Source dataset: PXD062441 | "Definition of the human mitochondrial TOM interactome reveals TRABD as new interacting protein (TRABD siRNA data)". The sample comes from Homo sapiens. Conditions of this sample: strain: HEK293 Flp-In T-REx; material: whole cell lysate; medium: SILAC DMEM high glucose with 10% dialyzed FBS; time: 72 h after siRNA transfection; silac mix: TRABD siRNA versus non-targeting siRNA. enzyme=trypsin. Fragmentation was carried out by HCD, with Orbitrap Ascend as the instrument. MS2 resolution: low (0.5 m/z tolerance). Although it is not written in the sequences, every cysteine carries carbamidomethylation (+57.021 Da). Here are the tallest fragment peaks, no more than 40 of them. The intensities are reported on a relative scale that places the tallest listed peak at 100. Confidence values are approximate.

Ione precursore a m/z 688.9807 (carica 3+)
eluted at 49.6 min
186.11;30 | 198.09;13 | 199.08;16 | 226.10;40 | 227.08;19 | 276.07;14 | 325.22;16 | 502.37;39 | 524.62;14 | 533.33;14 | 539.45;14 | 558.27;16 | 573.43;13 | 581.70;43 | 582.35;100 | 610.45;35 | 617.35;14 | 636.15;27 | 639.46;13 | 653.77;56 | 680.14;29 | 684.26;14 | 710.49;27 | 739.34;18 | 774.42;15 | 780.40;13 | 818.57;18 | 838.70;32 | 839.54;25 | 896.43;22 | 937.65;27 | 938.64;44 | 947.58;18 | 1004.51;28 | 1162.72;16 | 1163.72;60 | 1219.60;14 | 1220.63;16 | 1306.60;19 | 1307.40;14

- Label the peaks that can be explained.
  502.37 y4
617.35 y5 +D
780.40 y6 +Y
1004.51 y8 +SH
1219.60 y10 +SQ
610.45 y10++
1306.60 y11 +S
653.77 y11++
710.49 y12++ +L
774.42 y13++ +Q
838.70 y14++ +E
896.43 y15++ +D
1307.40 y11 13C

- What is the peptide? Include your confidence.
  LCDEQLSSQSHYDFGLR(+10) (near certain)

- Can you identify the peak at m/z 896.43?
  The identity of the m/z 896.43 peak is y15++: the last 15 residues (DEQLSSQSHYDFGLR), charge 2+.

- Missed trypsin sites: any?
  No site was missed.